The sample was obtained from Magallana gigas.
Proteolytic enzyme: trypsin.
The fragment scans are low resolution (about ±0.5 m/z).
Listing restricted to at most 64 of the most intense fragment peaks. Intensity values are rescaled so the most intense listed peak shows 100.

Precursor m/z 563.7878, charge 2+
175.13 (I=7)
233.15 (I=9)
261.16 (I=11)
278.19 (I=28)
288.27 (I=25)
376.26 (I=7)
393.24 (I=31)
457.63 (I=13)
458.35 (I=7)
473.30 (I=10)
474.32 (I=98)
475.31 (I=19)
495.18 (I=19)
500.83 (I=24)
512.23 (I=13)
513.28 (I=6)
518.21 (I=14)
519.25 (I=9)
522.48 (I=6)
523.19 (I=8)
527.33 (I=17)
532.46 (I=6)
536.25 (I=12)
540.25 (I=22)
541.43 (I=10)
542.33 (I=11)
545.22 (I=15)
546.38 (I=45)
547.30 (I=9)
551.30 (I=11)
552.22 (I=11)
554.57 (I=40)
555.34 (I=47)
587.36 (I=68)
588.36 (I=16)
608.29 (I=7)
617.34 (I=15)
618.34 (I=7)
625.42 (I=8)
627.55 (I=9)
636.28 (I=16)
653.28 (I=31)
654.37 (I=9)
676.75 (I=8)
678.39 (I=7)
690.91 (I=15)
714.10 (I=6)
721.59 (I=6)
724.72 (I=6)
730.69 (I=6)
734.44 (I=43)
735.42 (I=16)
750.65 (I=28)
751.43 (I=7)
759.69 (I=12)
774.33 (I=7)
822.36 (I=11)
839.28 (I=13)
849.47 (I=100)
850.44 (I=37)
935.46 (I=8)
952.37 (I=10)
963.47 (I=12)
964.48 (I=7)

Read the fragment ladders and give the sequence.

The precursor, m/z 563.7878 with charge state 2+, has neutral mass 1125.561 Da.

Here is the y series, read from the C-terminus and starting from water plus a proton (19.018):
y1 175.13: +156.11 = R
y2 288.27: +113.14 = L/I
y3 474.32: +186.05 = W
y4 587.36: +113.04 = L/I
y5 734.44: +147.08 = F
y6 849.47: +115.03 = D
y7 963.47: +114.00 = N
MH+ - last y ion: 163.10 = Y

Here is the b series, read from the N-terminus and starting from a proton (1.007):
b2 278.19: +277.18 = possibly N + Y
b3 393.24: +115.05 = D
b4 540.25: +147.01 = F
b5 653.28: +113.03 = L/I
b6 839.28: +186.00 = W
b7 952.37: +113.09 = L/I
From: last b ion; to: whole peptide (MH+ - H2O); difference: 156.19 = R

Peptide: YNDFLWLR | calculated mass: 1125.561 Da. Telling L from I takes more than these masses.

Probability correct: 99%
Labelled peaks: 175.13 [y1]; 288.27 [y2]; 474.32 [y3]; 587.36 [y4]; 734.44 [y5]; 849.47 [y6]; 963.47 [y7]; 278.19 [b2]; 393.24 [b3]; 540.25 [b4]; 653.28 [b5]; 839.28 [b6]; 952.37 [b7]; 261.16 [b2-NH3]; 376.26 [b3-NH3]; 523.19 [b4-NH3]; 636.28 [b5-NH3]; 822.36 [b6-NH3]; 935.46 [b7-NH3]; 512.23 [a4]; 625.42 [a5]; 554.57 [precursor-H2O++]; 475.31 [y3 isotope]; 541.43 [b4 isotope]; 588.36 [y4 isotope]; 654.37 [b5 isotope]; 735.42 [y5 isotope]; 850.44 [y6 isotope]; 964.48 [y7 isotope]